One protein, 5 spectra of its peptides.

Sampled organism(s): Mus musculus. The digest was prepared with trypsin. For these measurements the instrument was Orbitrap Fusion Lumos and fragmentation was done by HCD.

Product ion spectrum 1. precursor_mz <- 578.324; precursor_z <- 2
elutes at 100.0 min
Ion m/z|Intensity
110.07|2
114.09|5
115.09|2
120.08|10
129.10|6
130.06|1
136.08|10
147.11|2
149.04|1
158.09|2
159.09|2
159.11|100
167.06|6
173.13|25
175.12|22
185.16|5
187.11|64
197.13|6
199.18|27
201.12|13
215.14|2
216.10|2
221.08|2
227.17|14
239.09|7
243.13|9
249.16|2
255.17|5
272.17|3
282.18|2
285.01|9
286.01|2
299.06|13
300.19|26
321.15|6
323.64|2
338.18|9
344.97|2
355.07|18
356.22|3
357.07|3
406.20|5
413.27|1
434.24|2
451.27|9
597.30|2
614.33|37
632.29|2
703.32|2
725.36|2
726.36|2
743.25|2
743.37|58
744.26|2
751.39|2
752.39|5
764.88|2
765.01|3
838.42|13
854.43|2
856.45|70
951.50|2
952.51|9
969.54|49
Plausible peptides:
  SVILEYLYR - 99%
Fragment assignments:
ion	m/z
imm. Y	136.08
y1-17	158.09
a2	159.11
y1	175.12
b2	187.11
internal IL-28	199.18
internal LE-28	215.14
internal IL	227.17
internal LE	243.13
b3-18	282.18
b3	300.19
y2-17	321.15
y2	338.18
internal ILE	356.22
internal LEY	406.20
b4	413.27
y3-17	434.24
y3	451.27
y4-17	597.30
y4	614.33
y5-18	725.36
y5	743.37
y6	856.45
y7-17	952.51
y7	969.54

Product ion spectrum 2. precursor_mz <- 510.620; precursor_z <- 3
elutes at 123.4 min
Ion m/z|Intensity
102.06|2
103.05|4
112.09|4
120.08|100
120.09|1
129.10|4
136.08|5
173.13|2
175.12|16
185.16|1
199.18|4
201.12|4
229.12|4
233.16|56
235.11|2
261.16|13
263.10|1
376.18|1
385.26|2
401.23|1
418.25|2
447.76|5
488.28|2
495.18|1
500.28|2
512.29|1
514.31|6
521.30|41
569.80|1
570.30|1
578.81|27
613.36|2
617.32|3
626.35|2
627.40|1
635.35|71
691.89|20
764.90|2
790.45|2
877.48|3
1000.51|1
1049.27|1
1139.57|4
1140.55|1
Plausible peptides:
  FLIDFSYLLSRR - 99%
Fragment assignments:
ion	m/z
imm. R-17	112.09
imm. F	120.08
imm. Y	136.08
internal LS-28	173.13
y1	175.12
internal LS	201.12
internal ID	229.12
a2	233.16
internal FS	235.11
b2	261.16
internal DF	263.10
internal IDF	376.18
y3-17	401.23
y3	418.25
y7(2+)	447.76
y8-18(2+)	512.29
y4-17	514.31
y8(2+)	521.30
y9-18(2+)	569.80
y9-17(2+)	570.30
y9(2+)	578.81
y10-18(2+)	626.35
y5-17	627.40
y10(2+)	635.35
y11(2+)	691.89
y6-17	790.45
y7-17	877.48

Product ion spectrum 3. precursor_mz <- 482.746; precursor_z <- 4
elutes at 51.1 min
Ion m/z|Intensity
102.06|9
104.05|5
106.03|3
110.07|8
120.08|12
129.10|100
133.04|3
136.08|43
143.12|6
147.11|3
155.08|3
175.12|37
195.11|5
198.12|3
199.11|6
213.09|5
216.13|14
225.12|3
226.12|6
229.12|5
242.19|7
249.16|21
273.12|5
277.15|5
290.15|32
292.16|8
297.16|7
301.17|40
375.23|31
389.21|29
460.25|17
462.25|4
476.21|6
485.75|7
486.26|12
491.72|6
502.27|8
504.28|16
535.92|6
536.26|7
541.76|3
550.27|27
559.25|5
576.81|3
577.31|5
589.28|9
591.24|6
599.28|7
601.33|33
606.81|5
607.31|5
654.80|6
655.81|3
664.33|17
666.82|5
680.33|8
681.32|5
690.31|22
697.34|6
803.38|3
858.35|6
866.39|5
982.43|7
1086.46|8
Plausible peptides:
  LKNC(+57.02)SRPNELDPESLR - 99%
Fragment assignments:
ion	m/z
imm. E	102.06
imm. C(cam)	133.04
y1	175.12
b2	242.19
y5-18(2+)	292.16
y5(2+)	301.17
y3	375.23
b8(2+)	485.75
y4-18	486.26
y4	504.28
b9-17(2+)	541.76
b9(2+)	550.27
y5	601.33
b10(2+)	606.81
b10(2+) iso1	607.31
b11-17(2+)	655.81
b11(2+)	664.33

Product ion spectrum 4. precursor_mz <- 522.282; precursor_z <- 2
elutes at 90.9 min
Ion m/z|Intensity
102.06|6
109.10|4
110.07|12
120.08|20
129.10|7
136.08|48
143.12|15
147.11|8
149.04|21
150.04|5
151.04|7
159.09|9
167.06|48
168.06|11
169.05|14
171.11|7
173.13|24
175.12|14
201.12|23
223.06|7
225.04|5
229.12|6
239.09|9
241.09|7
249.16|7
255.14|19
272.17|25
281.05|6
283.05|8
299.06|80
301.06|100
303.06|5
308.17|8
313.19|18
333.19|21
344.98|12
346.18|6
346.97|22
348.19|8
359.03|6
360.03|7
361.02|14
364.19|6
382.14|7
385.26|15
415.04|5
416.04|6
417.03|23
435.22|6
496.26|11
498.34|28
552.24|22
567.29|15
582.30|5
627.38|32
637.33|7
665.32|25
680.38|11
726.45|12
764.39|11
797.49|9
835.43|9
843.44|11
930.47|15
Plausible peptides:
  LSYLAYWK - 99%
Fragment assignments:
ion	m/z
y1-18	129.10
imm. Y	136.08
y1	147.11
imm. W	159.09
a2	173.13
b2	201.12
y2	333.19
b3-18	346.18
internal YLA	348.19
b3	364.19
internal SYLA	435.22
y3	496.26
y4	567.29
y5	680.38
y6	843.44
y7	930.47

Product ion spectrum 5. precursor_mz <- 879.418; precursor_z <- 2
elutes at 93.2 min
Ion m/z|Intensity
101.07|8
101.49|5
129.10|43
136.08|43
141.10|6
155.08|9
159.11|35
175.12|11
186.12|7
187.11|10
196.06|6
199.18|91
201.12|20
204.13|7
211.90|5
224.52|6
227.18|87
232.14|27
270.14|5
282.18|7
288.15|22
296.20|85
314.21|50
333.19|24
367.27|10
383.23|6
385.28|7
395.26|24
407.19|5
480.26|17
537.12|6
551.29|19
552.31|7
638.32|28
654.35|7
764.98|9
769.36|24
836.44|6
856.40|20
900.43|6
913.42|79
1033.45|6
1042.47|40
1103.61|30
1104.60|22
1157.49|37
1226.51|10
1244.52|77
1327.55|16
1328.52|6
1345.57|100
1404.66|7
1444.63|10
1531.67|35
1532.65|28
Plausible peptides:
  LLSVTSDEGSMSAFTGR - 99%
Fragment assignments:
ion	m/z
internal SV-28	159.11
y1	175.12
internal SV	187.11
a2	199.18
internal LS	201.12
b2	227.18
y2	232.14
internal SVT-18	270.14
internal SVT	288.15
b3-18	296.20
b3	314.21
y3	333.19
b4-18	395.26
internal SAFT	407.19
y4	480.26
y5	551.29
y6	638.32
y8	856.40
y9	913.42
y10	1042.47
y11	1157.49
y12-18	1226.51
y12	1244.52
y13-18	1327.55
y13	1345.57
y14	1444.63
y15	1531.67

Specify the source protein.
Histone acetyltransferase KAT6B (Kat6b, Q8BRB7).